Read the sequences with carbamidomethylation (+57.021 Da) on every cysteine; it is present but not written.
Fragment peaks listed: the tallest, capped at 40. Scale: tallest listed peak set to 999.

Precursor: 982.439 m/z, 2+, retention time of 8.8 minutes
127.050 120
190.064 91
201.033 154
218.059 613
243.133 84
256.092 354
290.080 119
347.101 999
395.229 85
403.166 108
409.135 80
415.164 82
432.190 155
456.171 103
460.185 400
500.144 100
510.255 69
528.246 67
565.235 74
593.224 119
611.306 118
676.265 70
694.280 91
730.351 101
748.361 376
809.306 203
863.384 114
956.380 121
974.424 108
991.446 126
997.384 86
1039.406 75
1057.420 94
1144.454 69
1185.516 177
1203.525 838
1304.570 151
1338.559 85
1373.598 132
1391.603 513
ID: GCELISTPDQDHTDFTK, uncertain / GCEIISTPDQDHTDFTK, uncertain
Leucine and isoleucine cannot be told apart here.
Interpreted peaks for the first candidate:
y3: 395.229
y4: 510.255
y5: 611.306
y6: 748.361
y7: 863.384
y8: 991.446
y10: 1203.525
y11: 1304.570
y12: 1391.603
b2: 218.059
b3: 347.101
b4: 460.185
y6-H2O: 730.351
y8-NH3: 974.424
y10-H2O: 1185.516
y12-H2O: 1373.598
a2: 190.064
a4: 432.190
int EL: 243.133
int CE: 290.080
int CEL: 403.166
int PDQD: 456.171
int PDQDHT: 694.280

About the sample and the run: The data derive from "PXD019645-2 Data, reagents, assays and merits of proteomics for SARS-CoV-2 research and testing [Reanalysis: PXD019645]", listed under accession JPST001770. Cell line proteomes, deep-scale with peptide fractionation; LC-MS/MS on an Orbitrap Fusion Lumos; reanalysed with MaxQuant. Cleaved with trypsin. Data acquired on Orbitrap Fusion Lumos.